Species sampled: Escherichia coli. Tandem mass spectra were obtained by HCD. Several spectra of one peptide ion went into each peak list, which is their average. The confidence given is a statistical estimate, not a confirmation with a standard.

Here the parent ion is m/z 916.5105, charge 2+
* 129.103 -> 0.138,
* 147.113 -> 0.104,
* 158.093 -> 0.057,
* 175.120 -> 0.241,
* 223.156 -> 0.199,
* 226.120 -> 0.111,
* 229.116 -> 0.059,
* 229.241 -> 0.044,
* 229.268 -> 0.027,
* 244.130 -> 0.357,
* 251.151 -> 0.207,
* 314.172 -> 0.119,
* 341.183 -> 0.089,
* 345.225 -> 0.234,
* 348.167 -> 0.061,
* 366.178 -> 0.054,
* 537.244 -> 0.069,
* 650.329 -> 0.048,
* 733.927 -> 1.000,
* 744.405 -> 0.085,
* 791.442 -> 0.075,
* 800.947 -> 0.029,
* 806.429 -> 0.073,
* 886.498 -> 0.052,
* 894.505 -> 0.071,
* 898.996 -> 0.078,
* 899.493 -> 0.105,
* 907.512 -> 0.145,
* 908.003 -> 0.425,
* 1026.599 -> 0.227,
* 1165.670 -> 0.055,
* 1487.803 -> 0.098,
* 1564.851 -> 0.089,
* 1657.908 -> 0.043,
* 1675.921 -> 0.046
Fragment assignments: 175.12 y1 | 345.23 y3 | 1026.60 y9 | 733.93 y13++ | 791.44 y14++ | 251.15 b2 | 366.18 b3 | 537.24 b5 | 650.33 b6 | 806.43 b7 | 1487.80 b13 | 744.41 b13++ | 800.95 b14++ | 1657.91 b15 | 158.09 y1-NH3 | 1165.67 y10-NH3 | 1564.85 y14-NH3 | 348.17 b3-H2O | 223.16 a2 | 907.51 parent-H2O++ | 908.00 parent-NH3++ | 226.12 int(PQ) | 229.12 int(LD)
Likeliest peptide: HLDGNIRPQTILELGR, probability 99%
PTMs: none
Calculated monoisotopic mass: 1831.0064 Da
Cleavages seen: 8 of 15
From protein: Adenosine deaminase (add, P22333)